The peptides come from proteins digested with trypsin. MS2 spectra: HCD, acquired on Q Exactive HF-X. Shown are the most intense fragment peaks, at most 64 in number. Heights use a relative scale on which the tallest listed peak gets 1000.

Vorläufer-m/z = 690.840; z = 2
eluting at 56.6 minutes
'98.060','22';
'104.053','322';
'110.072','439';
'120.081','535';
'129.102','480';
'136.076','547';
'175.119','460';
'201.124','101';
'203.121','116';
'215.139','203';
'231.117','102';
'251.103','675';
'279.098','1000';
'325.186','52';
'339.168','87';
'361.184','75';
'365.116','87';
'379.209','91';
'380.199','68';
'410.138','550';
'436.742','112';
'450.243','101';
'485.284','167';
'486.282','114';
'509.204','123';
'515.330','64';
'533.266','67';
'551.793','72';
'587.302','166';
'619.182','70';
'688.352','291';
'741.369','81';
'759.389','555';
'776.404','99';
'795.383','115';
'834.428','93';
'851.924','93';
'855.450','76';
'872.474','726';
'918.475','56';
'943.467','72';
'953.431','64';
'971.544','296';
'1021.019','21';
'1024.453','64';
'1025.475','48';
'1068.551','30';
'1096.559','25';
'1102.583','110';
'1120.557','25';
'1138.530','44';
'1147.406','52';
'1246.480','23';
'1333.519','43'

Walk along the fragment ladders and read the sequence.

The precursor at m/z 690.840 with charge 2+ has a neutral mass of 1379.665 Da.

y ions in order from the C-terminus, measured from water plus a proton (19.018):
y1 175.119: +156.101 = R
y3 450.243: +275.124 = possibly F + Q, or K + M(+15.99) (order not shown)
y4 587.302: +137.059 = H
y5 688.352: +101.050 = T
y6 759.389: +71.037 = A
y7 872.474: +113.085 = L/I
y8 971.544: +99.070 = V
y9 1102.583: +131.039 = M
Going from the last y ion to the whole peptide (MH+): 278.09 = possibly D + Y, or F + M, or M + M(+15.99) (order not shown)

b ions read from the N-terminal end; the starting point is a proton (1.007):
b2 279.098: +278.091 = possibly D + Y, or F + M, or M + M(+15.99) (order not shown)
b3 410.138: +131.040 = M
b4 509.204: +99.066 = V

From these steps alone: <gap 278.091>MVLATH<gap 275.124>R. L is written for L/I.

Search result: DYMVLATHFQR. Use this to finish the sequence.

278.091: DY, 278.090 by calculation
275.124: FQ, 275.127 by calculation
Total: 1379.666 Da calculated, 1379.665 Da from the precursor.

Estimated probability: 0.99
Assigned peaks: 104.053 = imm M; 110.072 = imm H; 120.081 = imm F; 136.076 = imm Y; 175.119 = y1; 203.121 = internal-MV-CO; 231.117 = internal-MV; 251.103 = a2; 279.098 = b2; 380.199 = y6²⁺; 410.138 = b3; 436.742 = y7²⁺; 450.243 = y3; 509.204 = b4; 551.793 = y9²⁺; 587.302 = y4; 688.352 = y5; 759.389 = y6; 855.450 = y7-NH3; 872.474 = y7; 971.544 = y8; 1102.583 = y9